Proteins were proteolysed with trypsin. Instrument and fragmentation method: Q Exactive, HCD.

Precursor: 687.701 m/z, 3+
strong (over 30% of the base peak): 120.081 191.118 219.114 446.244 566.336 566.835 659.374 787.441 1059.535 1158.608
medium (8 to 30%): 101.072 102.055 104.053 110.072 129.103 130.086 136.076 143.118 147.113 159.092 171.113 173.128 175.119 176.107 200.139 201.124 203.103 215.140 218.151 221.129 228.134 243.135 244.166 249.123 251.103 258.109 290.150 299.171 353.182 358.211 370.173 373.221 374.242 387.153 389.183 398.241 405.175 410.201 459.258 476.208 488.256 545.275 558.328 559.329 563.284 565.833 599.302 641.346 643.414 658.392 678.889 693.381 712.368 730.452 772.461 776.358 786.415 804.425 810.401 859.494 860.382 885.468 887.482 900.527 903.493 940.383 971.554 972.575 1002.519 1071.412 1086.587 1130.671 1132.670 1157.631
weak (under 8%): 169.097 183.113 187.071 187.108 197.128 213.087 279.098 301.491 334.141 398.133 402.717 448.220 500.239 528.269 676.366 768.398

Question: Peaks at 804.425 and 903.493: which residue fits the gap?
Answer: Spacing 99.068 -> valine (V), residue mass 99.068.

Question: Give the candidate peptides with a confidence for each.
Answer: FTASVGIQVVGDDLTVTNPK (0.99)

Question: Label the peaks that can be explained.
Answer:
147.113 y1
244.166 y2
358.211 y3
459.258 y4
558.328 y5
659.374 y6
772.461 y7
887.482 y8
1002.519 y9
1059.535 y10
1158.608 y11
693.381 y13²⁺
249.123 b2
563.284 b6
676.366 b7
804.425 b8
903.493 b9
129.103 y1-H2O
130.086 y1-NH3
389.183 b4-H2O
488.256 b5-H2O
545.275 b6-H2O
786.415 b8-H2O
221.129 a2
299.171 int GIQ
387.153 int VGDD
398.241 int VGIQ
101.072 imm(Q)
120.081 imm(F)

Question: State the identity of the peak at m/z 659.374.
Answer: What appears at m/z 659.374 is y6, namely the last 6 residues (TVTNPK), charge 1+.